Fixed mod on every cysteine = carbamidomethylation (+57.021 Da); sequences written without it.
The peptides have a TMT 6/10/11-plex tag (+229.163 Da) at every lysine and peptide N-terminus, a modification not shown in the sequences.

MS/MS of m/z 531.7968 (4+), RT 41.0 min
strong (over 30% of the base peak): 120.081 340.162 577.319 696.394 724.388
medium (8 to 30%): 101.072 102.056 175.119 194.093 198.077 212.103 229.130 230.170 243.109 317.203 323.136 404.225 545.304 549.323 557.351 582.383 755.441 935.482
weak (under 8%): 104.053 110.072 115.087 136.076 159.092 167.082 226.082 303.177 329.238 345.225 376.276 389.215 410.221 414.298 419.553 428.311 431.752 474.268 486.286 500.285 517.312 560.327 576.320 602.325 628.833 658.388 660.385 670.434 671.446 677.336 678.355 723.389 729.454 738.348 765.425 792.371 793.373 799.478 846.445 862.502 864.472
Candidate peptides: {"LGPHIDHPCLPLAEAVR": "90%"}
Explained intensity: 13%
From protein: E3 ubiquitin-protein ligase TRIM56 (Trim56, A6J044)
Marked peaks: 230.170 -> intact tag | 755.441 -> y7 | 102.056 -> immonium E | 545.304 -> y5 | 175.119 -> y1 | 110.072 -> immonium H | 500.285 -> b7^2+ | 474.268 -> y4 | 345.225 -> y3 | 431.752 -> b6^2+ | 658.388 -> y6 | 862.502 -> b6 | 419.553 -> b9^3+
Another precursor seems to contribute: VVELEDCITQR (3+), giving 303.177 -> y2 | 404.225 -> y3 | 428.311 -> b2 | 517.312 -> y4 | 557.351 -> b3 | 670.434 -> b4 | 792.371 -> y6 | 799.478 -> b5

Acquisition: In terms of species, the sample is from Rattus norvegicus. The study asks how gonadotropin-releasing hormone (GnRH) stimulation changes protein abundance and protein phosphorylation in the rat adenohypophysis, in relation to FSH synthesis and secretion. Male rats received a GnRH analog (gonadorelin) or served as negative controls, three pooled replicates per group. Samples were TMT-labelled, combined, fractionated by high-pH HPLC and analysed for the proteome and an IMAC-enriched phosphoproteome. Recorded for this sample: material: adenohypophysis; multiplexed conditions: negative control and GnRH (gonadorelin) treated. Enzyme used for proteolysis: trypsin. Spectra from Q Exactive HF, fragmentation method HCD.